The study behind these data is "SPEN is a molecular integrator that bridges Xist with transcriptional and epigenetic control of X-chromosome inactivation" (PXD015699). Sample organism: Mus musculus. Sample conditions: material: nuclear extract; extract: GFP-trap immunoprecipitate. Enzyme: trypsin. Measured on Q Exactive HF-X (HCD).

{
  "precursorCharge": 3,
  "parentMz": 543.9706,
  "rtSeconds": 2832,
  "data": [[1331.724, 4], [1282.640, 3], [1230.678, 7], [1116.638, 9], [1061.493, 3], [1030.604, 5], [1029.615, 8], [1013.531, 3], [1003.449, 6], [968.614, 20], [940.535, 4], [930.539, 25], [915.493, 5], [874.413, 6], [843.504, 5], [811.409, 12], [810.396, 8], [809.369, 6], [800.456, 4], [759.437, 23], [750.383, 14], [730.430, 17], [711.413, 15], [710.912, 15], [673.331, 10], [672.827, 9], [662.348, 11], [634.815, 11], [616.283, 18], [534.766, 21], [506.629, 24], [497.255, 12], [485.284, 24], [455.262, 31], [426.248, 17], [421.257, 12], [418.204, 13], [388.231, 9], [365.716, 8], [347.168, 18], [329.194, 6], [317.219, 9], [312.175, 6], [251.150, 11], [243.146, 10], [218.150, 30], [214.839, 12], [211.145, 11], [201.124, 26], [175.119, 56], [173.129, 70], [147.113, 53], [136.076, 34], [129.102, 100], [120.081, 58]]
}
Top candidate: IGQTNSVSIHYLVAK, 99%
Modifications: none
Elemental formula: C73H120N20O22
Calculated monoisotopic mass: 1628.8886 Da
Error: +0.8 ppm
Bond coverage: 10 of 14
Protein match: SWI/SNF-related matrix-associated actin-dependent regulator of chromatin subfamily A-like protein 1 (Smarcal1, Q8BJL0)
Protein's organism: Mus musculus
Neutral mass: 1628.890 Da
Fragment assignments:
ion	m/z
y1-H2O	129.102
imm(Y)	136.076
y1	147.113
y2-NH3	201.124
y2	218.150
y3	317.219
y6²⁺	365.716
y6	730.430
y14-NH3²⁺	750.383
y7	843.504
y8	930.539
y9	1029.615
y10	1116.638
y11	1230.678
y12	1331.724